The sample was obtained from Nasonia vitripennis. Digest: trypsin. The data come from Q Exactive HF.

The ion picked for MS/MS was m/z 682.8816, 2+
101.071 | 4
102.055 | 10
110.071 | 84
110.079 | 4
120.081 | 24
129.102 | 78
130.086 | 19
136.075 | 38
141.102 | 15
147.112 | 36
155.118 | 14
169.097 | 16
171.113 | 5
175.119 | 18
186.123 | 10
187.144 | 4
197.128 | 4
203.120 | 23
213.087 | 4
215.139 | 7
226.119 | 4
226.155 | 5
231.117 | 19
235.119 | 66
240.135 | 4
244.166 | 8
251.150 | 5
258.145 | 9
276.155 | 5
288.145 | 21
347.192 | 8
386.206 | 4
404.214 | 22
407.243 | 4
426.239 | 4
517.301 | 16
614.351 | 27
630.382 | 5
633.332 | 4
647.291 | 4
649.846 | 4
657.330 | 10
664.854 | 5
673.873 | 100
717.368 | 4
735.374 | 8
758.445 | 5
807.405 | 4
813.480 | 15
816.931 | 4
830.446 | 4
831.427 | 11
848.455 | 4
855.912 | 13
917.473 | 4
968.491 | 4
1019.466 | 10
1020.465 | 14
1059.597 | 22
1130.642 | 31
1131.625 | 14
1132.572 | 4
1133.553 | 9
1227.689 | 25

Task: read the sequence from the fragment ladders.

The neutral mass calculated from the precursor m/z 682.8816 and charge 2+ is 1363.749 Da.

y ions, from the C-terminus, starting at water plus a proton (19.018):
y1 147.112: +128.094 = K
y2 276.155: +129.043 = E
y3 347.192: +71.037 = A
y4 404.214: +57.022 = G
y5 517.301: +113.087 = L/I
y6 630.382: +113.081 = L/I
y7 758.445: +128.063 = Q
y? 1059.597: +301.152 = a stretch of undetermined residues
y? 1130.642: +71.045 = A
y? 1227.689: +97.047 = P
From the last y ion up to MH+: 137.07 = H

Starting from a proton (1.007), the b series reads from the N-terminus:
b2 235.119: +234.112 = a gap that could be A + Y, or F + S, or H + P
b? 735.374: +500.255 = a stretch of undetermined residues
b? 848.455: +113.081 = L/I

Together the steps give HPA<gap 301.152>QLLGAEK, with each open stretch written as its mass. L stands for leucine or isoleucine, which have the same mass.

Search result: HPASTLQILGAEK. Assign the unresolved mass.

The gap of 301.152 is STL, calculated 301.164.
Its calculated mass is 1363.746 Da, and the precursor gives 1363.749.

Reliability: very strong, 99%
Explained peaks:
- 673.873: precursor-H2O²⁺
- 110.071: imm. H
- 129.102: y1-H2O
- 235.119: b2
- 147.112: y1
- 1130.642: y11
- 614.351: y12²⁺
- 1227.689: y12
- 404.214: y4
- 1059.597: y10
- 288.145: b3-H2O
- 130.086: y1-NH3
- 517.301: y5
- 169.097: int(PA)
- 141.102: int(PA-CO)
- 831.427: b8-NH3
- 102.055: imm. E
- 258.145: y2-H2O
- 735.374: b7
- 347.192: y3
- 215.139: int(TL)
- 758.445: y7
- 630.382: y6
- 276.155: y2
- 171.113: int(LG)
- 848.455: b8
- 717.368: b7-H2O
- 830.446: b8-H2O
- 101.071: imm. Q
- 187.144: int(TL-CO)
- 197.128: int(TL-H2O)
- 386.206: y4-H2O